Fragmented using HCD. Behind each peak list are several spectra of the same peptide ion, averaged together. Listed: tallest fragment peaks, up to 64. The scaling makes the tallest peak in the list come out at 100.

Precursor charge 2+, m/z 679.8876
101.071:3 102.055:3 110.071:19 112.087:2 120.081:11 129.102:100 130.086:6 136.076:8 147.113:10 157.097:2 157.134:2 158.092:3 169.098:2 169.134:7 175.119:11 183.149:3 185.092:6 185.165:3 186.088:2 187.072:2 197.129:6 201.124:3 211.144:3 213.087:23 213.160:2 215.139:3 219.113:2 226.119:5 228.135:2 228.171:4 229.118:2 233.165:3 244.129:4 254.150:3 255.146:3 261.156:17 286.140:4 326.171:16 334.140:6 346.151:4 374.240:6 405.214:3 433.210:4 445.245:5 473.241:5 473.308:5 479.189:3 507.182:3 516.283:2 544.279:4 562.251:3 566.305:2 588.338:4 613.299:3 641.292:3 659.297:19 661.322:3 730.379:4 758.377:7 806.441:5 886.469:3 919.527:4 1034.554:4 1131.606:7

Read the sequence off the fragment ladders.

The precursor m/z of 679.8876 at charge 2+ translates to a neutral mass of 1357.761 Da.

The y-ion series, read from the C-terminus, with a start of 19.018 (water plus a proton):
y1 147.113: +128.095 = K
y2 261.156: +114.043 = N
y3 374.240: +113.084 = L/I
y4 473.308: +99.068 = V
y5 588.338: +115.030 = D
y7 806.441: +218.103 = a gap that may be A + F (this step gives no order)
y8 919.527: +113.086 = L/I
y9 1034.554: +115.027 = D
y10 1131.606: +97.052 = P
From the final y ion to the whole peptide (MH+): 227.16 = a gap that may be K + V (this step gives no order)

With a proton (1.007) as the starting point, the b ladder from the N-terminus reads:
b2 228.171: +227.164 = a gap that may be K + V (this step gives no order)
b? 886.469: +658.298 = an unread stretch

What the steps support is {227.164}PDL{218.103}DVLNK; they leave the rest open. Mass does not tell L from I, so L stands for either.

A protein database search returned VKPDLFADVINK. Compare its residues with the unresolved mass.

VK weighs 227.163, for the gap of 227.164.
FA weighs 218.106, for the gap of 218.103.
The whole peptide comes to 1357.761 Da, against 1357.761 measured.

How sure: 0.99
Fragment matches: [(147.11, "y1"), (261.16, "y2"), (374.24, "y3"), (473.31, "y4"), (588.34, "y5"), (806.44, "y7"), (919.53, "y8"), (1034.55, "y9"), (1131.61, "y10"), (566.31, "y10++"), (228.17, "b2"), (886.47, "b8"), (129.10, "y1-H2O"), (130.09, "y1-NH3"), (244.13, "y2-NH3"), (211.14, "b2-NH3"), (286.14, "int ADV"), (326.17, "int PDL"), (334.14, "int FAD"), (433.21, "int FADV"), (473.24, "int PDLF"), (544.28, "int PDLFA"), (659.30, "int PDLFAD"), (120.08, "imm F")]